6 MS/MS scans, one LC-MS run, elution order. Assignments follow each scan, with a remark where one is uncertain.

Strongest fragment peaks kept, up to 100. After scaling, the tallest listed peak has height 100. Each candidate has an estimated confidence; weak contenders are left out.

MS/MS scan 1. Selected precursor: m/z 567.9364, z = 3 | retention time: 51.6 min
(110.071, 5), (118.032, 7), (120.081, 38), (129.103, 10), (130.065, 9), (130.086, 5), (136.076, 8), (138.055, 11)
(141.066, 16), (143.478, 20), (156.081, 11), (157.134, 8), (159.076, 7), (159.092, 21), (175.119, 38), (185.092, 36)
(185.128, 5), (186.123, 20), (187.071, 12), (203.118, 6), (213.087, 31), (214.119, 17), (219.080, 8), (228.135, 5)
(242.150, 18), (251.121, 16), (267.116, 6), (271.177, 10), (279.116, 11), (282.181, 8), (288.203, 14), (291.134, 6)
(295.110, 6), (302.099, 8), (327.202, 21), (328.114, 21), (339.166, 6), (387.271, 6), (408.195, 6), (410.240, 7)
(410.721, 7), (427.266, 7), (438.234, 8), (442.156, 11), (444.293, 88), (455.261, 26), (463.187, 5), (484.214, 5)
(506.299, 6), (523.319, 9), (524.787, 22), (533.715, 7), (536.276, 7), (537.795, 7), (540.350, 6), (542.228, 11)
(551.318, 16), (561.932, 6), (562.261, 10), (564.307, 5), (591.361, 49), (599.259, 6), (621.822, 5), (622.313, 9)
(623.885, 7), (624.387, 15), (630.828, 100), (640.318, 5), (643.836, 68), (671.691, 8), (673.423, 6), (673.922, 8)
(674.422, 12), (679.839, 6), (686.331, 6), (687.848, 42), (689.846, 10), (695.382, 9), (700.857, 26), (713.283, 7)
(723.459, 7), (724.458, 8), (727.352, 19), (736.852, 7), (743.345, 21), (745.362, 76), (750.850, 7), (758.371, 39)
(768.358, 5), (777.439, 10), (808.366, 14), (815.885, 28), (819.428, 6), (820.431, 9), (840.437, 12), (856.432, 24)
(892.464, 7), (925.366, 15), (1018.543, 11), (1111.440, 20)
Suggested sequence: [+26.0157]-ADDNPDRDWFGVIR (confidence 0.50) / anything else (confidence 0.50)
Peak annotations: 630.828: y10²⁺, 444.293: y4, 745.362: y12²⁺, 591.361: y5, 687.848: y11²⁺, 120.081: imm. F, 175.119: y1, 185.092: a2, 213.087: b2, 524.787: y8²⁺, 159.092: imm. W, 328.114: b3, 1111.440: b9, 925.366: b8, 288.203: y2, 442.156: b4, 777.439: y6, 562.261: precursor-NH3³⁺, 271.177: y2-NH3, 622.313: y10-NH3²⁺, 427.266: y4-NH3, 736.852: y12-NH3²⁺, 892.464: y7, 387.271: y3, 561.932: precursor-H2O³⁺, 463.187: b8²⁺, 621.822: y10-H2O²⁺, 484.214: internal PDRD

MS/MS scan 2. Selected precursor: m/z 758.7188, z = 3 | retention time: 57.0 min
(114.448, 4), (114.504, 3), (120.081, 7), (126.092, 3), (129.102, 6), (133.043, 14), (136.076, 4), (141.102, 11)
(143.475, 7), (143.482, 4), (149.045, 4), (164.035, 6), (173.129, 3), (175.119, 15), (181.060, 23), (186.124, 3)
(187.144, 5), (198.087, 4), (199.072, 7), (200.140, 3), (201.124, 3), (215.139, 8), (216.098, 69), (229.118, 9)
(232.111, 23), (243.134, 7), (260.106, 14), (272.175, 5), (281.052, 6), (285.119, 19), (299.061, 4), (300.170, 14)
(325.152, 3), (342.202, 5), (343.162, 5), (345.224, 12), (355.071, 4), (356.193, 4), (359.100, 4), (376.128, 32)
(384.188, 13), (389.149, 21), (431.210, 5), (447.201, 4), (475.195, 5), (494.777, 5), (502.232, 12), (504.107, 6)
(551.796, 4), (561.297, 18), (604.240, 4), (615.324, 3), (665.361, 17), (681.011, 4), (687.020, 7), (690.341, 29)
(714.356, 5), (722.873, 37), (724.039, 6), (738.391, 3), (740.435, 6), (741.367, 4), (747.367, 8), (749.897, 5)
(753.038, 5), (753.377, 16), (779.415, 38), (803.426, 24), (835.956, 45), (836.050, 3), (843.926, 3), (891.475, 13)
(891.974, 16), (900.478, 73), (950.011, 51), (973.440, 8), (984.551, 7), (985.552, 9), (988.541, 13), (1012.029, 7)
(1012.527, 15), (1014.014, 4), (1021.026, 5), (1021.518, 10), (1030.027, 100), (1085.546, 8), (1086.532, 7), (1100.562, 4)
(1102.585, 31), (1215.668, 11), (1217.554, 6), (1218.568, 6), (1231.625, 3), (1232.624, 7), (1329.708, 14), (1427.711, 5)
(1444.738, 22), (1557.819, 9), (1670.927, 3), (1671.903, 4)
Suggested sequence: SQC[+57.0215]VELIDNINK[+57.0215]IESEGLR (confidence 0.90)
Molecular formula: C94H160N28O35S; Error: +1.1 ppm; Explained intensity: 72%; Backbone bonds with an ion: 15 of 18; Organism: Caenorhabditis elegans
Peak annotations: 1030.027: y17²⁺, 900.478: y15²⁺, 216.098: b2, 950.011: y16²⁺, 835.956: y14²⁺, 779.415: y13²⁺, 722.873: y12²⁺, 376.128: b3, 1102.585: y9, 690.341: y6, 803.426: y7, 232.111: internal C[+57.0215]V-CO, 1444.738: y12, 389.149: internal C[+57.0215]VE, 561.297: y5, 665.361: y11²⁺, 891.974: y15-H2O²⁺+i, 175.119: y1, 133.043: imm. C(cam), 1329.708: y11, 260.106: internal C[+57.0215]V, 891.475: y15-H2O²⁺, 988.541: y8, 345.224: y3, 502.232: internal C[+57.0215]VEL, 1215.668: y10, 1021.518: y17-NH3²⁺, 1557.819: y13, 229.118: internal VE, 215.139: internal EL-CO, 687.020: y17³⁺, 243.134: internal EL, 199.072: b2-NH3, 1021.026: y17-H2O²⁺, 475.195: b4, 342.202: internal VEL, 714.356: y12-NH3²⁺, 343.162: internal IDN, 753.038: precursor-NH3³⁺, 494.777: y8²⁺, 1427.711: y12-NH3, 359.100: b3-NH3, 198.087: b2-H2O, 447.201: a4, 604.240: b5, 551.796: y9²⁺, 201.124: internal VE-CO

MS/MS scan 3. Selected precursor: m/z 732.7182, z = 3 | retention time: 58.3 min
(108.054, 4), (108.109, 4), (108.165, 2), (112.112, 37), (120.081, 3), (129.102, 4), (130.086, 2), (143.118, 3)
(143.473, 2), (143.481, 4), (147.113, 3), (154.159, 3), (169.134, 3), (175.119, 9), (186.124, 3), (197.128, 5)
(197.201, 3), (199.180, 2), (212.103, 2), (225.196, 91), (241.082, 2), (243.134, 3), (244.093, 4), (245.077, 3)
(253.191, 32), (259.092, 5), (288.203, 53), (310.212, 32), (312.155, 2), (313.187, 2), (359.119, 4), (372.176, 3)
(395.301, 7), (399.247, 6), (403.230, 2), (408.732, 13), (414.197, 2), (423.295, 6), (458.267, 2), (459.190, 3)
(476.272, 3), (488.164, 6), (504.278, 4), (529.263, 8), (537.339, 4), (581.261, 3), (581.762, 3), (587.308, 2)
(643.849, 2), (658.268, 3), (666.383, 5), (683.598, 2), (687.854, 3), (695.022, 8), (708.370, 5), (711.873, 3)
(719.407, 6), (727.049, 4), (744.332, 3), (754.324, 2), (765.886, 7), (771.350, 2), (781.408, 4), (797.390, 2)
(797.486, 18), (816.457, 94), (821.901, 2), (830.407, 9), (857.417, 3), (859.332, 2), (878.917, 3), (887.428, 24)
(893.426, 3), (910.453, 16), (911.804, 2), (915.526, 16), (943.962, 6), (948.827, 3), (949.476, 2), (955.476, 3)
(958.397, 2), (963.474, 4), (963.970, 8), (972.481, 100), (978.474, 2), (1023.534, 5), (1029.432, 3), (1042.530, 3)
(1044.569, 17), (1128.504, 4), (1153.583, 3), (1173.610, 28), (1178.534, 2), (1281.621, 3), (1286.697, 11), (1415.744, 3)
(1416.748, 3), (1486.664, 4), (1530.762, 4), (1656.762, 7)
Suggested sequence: [+26.0157]-ILGLNEDEIEEVPSKTDLR (confidence 0.80) / anything else (confidence 0.20)
Peak annotations: 972.481: y17²⁺, 816.457: y7, 225.196: a2, 288.203: y2, 112.112: a1, 253.191: b2, 310.212: b3, 1173.610: y10, 887.428: y15²⁺, 1044.569: y9, 915.526: y8, 910.453: b8, 408.732: y7²⁺, 1286.697: y11, 175.119: y1, 830.407: y14²⁺, 963.970: y17-NH3²⁺, 529.263: internal PSKTD, 395.301: a4, 765.886: y13²⁺, 943.962: y16²⁺, 423.295: b4, 488.164: internal NEDE, 719.407: y6, 708.370: y12²⁺, 197.128: internal VP, 666.383: b6, 259.092: internal EE, 1023.534: b9, 537.339: b5, 1530.762: y13, 963.474: y17-H2O²⁺, 504.278: y4, 359.119: internal NED, 244.093: internal NE, 781.408: b7, 727.049: precursor-NH3³⁺, 169.134: internal VP-CO, 243.134: internal EI, 1416.748: y12+i, 878.917: y15-NH3²⁺, 245.077: internal ED, 893.426: b8-NH3, 1415.744: y12, 1281.621: b11, 372.176: internal EIE, 403.230: y3, 643.849: y11²⁺, 458.267: y8²⁺, 821.901: y14-NH3²⁺, 414.197: internal GLNE, 587.308: y10²⁺, 313.187: internal PSK, 241.082: internal EE-H2O

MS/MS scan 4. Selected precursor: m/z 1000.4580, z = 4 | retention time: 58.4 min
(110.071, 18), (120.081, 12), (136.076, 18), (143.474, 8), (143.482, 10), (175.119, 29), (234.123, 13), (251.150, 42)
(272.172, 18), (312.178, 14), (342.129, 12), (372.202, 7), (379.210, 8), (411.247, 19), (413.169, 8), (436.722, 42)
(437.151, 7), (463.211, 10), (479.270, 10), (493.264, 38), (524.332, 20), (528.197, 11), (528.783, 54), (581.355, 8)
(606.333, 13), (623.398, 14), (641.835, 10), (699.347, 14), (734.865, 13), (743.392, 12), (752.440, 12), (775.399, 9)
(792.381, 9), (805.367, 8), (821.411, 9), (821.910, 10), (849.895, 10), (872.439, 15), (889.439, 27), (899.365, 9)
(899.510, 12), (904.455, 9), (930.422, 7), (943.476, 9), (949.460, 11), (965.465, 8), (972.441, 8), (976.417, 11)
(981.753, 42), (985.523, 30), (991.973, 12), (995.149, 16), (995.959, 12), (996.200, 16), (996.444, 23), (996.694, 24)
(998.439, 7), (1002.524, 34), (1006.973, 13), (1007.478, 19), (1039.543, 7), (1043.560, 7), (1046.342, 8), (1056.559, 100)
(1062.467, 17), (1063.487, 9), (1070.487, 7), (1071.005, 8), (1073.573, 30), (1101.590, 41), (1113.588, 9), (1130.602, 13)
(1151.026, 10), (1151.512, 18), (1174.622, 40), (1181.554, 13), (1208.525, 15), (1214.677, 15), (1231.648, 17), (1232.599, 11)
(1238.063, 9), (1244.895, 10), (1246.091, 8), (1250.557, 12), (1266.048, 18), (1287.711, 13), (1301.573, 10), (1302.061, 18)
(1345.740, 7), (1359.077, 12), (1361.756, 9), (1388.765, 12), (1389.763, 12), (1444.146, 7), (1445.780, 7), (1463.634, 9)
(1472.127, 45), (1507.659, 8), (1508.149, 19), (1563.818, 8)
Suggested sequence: LHQNLHELAPEDADDC[+57.0215]QDC[+57.0215]YE[+57.0215]TLTSSFEVIVHR (confidence 0.65) / LHQNLHELAPEDADDC[+57.0215]QD[+57.0215]C[+57.0215]YETLTSSFEVIVHR (confidence 0.05) / anything else (confidence 0.30)
Peak annotations, assuming the first: 1056.559: b9, 528.783: b9²⁺, 1472.127: y24²⁺, 251.150: b2, 436.722: b7²⁺, 981.753: y24³⁺, 1174.622: y10, 493.264: b8²⁺, 1073.573: y9, 985.523: b8, 175.119: y1, 996.694: precursor-NH3⁴⁺+2i, 996.444: precursor-NH3⁴⁺+i, 524.332: y4, 411.247: y3, 1007.478: y16²⁺+i, 1508.149: y25²⁺+i, 1266.048: y20²⁺, 136.076: imm. Y, 110.071: imm. H, 996.200: precursor-NH3⁴⁺, 1208.525: y19²⁺, 872.439: b7, 623.398: y5, 699.347: b12²⁺, 312.178: y2, 1287.711: y11, 606.333: b5, 734.865: b13²⁺, 1006.973: y16²⁺, 899.510: y7, 1389.763: y12+i, 1388.765: y12, 752.440: y6, 1359.077: y22²⁺, 342.129: internal PED, 995.959: precursor-H2O⁴⁺, 743.392: b6, 120.081: imm. F, 528.197: internal PEDAD, 949.460: y15²⁺, 641.835: b11²⁺, 1301.573: y21²⁺, 849.895: b15²⁺, 1151.026: y18²⁺, 792.381: b14²⁺, 1463.634: b24²⁺, 1507.659: y25²⁺, 1071.005: y17²⁺, 413.169: internal APED, 379.210: b3, 1039.543: b9-NH3, 372.202: b6²⁺

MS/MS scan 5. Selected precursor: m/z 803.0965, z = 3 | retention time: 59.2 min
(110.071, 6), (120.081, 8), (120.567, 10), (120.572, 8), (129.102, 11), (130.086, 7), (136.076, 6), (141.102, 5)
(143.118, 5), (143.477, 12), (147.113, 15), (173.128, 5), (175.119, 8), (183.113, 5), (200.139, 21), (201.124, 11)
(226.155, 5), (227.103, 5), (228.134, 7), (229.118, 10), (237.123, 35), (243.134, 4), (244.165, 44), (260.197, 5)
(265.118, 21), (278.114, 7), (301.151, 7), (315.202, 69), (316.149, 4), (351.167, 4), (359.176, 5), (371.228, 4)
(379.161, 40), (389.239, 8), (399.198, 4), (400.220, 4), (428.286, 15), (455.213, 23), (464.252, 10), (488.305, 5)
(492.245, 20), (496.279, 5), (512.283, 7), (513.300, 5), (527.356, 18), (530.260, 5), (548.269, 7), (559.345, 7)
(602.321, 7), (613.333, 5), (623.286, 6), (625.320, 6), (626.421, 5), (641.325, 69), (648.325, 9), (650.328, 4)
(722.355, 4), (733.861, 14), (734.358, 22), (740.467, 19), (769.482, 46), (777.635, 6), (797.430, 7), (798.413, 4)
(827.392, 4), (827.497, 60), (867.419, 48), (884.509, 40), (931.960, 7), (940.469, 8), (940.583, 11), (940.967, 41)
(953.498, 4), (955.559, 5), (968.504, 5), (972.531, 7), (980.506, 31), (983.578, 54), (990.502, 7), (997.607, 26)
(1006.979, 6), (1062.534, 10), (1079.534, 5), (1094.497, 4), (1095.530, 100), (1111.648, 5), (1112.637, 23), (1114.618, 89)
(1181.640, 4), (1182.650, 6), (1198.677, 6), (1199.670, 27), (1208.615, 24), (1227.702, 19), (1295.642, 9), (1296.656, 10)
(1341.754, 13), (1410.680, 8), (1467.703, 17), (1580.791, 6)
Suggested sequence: [+43.0058]-RAEIEPEIDLSNGLSNVVIAPK (confidence 0.35) / anything else (confidence 0.65)
Peak annotations: 315.202: y3, 827.497: y8, 244.165: y2, 940.967: b17²⁺, 997.607: y10, 455.213: internal PEID, 734.358: b13²⁺, 740.467: y7, 527.356: y5, 1467.703: b13, 428.286: y4, 147.113: y1, 129.102: y1-H2O, 940.583: y9, 1410.680: b12, 301.151: internal SNV, 797.430: precursor-NH3³⁺, 130.086: y1-NH3, 990.502: b18²⁺, 931.960: b17-H2O²⁺, 1198.677: y12, 1580.791: b14, 626.421: y6, 226.155: y2-H2O, 1111.648: y11, 400.220: internal SNVV, 316.149: internal DLS

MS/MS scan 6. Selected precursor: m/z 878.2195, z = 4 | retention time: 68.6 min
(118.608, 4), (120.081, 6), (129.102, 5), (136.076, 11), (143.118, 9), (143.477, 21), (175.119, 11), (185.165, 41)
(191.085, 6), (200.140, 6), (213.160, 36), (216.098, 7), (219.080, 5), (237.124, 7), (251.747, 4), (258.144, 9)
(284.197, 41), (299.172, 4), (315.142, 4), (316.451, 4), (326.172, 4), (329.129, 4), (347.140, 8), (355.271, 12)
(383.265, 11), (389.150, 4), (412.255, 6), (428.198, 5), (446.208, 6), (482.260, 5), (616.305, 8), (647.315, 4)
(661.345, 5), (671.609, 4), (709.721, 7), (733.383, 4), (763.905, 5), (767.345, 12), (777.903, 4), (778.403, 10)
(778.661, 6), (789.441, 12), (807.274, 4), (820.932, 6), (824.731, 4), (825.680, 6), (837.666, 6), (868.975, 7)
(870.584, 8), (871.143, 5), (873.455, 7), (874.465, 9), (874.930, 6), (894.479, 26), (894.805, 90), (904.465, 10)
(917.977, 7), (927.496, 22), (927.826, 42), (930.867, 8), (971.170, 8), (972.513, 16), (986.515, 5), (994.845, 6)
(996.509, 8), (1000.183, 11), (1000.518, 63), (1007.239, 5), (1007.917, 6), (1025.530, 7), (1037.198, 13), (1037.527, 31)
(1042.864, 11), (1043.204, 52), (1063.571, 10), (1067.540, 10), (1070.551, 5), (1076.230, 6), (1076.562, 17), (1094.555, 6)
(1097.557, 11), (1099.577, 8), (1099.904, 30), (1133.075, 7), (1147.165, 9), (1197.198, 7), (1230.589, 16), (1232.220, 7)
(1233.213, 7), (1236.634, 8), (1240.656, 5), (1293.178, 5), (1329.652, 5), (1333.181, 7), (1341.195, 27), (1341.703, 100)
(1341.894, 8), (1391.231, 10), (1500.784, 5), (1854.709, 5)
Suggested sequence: LVAVQSMVPLETDVRLLSDIVYYDKC[+57.0215]LNVR isolated at M+1 (confidence 0.98)
Molecular formula: C156H258N40O47S2; Explained intensity: 54%; Backbone bonds with an ion: 15 of 29; Organism: Caenorhabditis elegans
Peak annotations: 1341.703: y22²⁺+i, 1000.518: y25³⁺+i, 1043.204: y26³⁺+i, 927.826: y23³⁺+i, 185.165: a2, 284.197: b3, 213.160: b2, 1099.904: y28³⁺+i, 1341.195: y22²⁺, 894.479: y22³⁺, 927.496: y23³⁺, 1230.589: y9, 355.271: a4, 789.441: y6, 1000.183: y25³⁺, 136.076: imm. Y, 383.265: b4, 175.119: y1, 1042.864: y26³⁺, 904.465: y7, 1067.540: y8, 1063.571: y17²⁺, 971.170: y24³⁺, 347.140: internal QSM, 1099.577: y28³⁺, 1025.530: b19-NH3²⁺, 873.455: precursor-H2O⁴⁺, 446.208: internal VQSM, 1329.652: y10, 661.345: y5, 299.172: internal AVQ, 329.129: internal QSM-H2O

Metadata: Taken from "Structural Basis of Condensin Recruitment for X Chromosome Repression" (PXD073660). The sample under study is from Caenorhabditis elegans. Sample details: treatment: BS3 cross-linking; dose: 0.5 mM BS3; extract: in-gel trypsin digest of cross-linked bands. Proteolysis was carried out with trypsin. MS instrument: Orbitrap Ascend.